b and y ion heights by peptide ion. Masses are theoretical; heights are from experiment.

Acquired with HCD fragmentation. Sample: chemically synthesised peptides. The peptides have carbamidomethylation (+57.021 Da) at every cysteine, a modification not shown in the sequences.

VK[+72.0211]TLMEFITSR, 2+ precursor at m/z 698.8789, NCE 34
175.119	394	y1
262.151	49	y2
300.192	410	b2
363.199	71	y3
401.239	237	b3
476.283	38	y4
514.324	48	b4
623.351	182	y5
752.394	174	y6
883.434	299	y7
996.518	443	y8
1097.566	999	y9

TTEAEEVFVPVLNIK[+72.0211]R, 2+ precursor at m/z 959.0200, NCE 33
175.119	188	y1
203.103	71	b2
332.145	36	b3
403.182	34	b4
488.319	22	y3
532.225	43	b5
602.362	27	y4
661.268	66	b6
715.446	48	y5
760.336	55	b7
907.404	27	b8
911.567	999	y7
1010.636	278	y8
1157.704	497	y9
1256.772	185	y10
1385.815	139	y11
1514.858	46	y12

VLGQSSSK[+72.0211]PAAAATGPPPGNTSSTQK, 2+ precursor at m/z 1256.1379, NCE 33
213.160	150	b2
550.283	185	y5
822.395	182	y8
919.448	435	y9
1016.501	729	y10
1113.553	999	y11
1170.575	587	y12
1271.623	215	y13
1342.660	200	y14
1413.697	201	y15
1652.824	260	y18